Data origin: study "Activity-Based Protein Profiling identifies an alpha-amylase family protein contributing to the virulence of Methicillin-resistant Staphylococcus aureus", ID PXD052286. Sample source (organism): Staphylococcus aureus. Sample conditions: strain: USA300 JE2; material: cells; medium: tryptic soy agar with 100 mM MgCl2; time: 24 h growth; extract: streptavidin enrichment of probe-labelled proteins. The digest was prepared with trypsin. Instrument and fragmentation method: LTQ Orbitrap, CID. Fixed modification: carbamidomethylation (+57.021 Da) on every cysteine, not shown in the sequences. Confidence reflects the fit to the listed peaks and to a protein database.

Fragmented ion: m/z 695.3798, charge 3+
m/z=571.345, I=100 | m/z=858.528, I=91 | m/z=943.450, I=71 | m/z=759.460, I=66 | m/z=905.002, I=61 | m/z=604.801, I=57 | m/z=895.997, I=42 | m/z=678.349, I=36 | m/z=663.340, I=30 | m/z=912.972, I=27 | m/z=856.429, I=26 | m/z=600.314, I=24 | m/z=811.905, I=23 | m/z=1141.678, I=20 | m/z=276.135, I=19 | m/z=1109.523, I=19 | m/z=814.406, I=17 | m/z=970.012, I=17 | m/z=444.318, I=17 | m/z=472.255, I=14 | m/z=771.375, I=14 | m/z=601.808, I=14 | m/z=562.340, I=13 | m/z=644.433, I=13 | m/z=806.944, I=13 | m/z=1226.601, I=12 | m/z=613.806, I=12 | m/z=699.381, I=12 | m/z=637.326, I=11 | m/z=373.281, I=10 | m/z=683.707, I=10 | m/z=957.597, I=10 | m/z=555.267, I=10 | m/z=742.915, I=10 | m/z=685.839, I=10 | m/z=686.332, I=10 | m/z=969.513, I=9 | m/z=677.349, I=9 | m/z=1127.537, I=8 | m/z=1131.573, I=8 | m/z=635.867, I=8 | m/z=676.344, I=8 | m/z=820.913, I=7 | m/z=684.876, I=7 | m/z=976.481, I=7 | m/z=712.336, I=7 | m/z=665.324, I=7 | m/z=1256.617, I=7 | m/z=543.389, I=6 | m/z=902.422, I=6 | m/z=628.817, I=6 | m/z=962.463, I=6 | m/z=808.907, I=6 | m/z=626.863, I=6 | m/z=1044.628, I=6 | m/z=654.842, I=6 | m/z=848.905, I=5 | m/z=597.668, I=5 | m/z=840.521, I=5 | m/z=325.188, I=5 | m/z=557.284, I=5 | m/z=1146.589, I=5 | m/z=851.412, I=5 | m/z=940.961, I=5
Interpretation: FQPVQVDEPSVVDTVAILK
Conf.: high, 99%
Mods: none; Chemical formula: C95H154N22O30; Precursor mass error: -1.2 ppm; Intensity explained: 61%; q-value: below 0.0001; From protein: ATP-dependent Clp protease ATP-binding subunit ClpC (clpC, Q99W78); Position in protein: 334-352; Neutral mass: 2083.118 Da
Annotation: y11++ 571.345, y8 858.528, b8 943.450, y7 759.460, y17++ 905.002, y17-H2O++ 895.997, b5 600.314, y11 1141.678, b2 276.135, b10-H2O 1109.523, b7 814.406, y4 444.318, b4 472.255, y11-H2O++ 562.340, y6 644.433, y15++ 806.944, b11 1226.601, b6 699.381, y3 373.281, y9 957.597, y14++ 742.915, b10 1127.537, y12++ 635.867, y5 543.389, y12-H2O++ 626.863, y10 1044.628, y8-H2O 840.521, int. QPV 325.188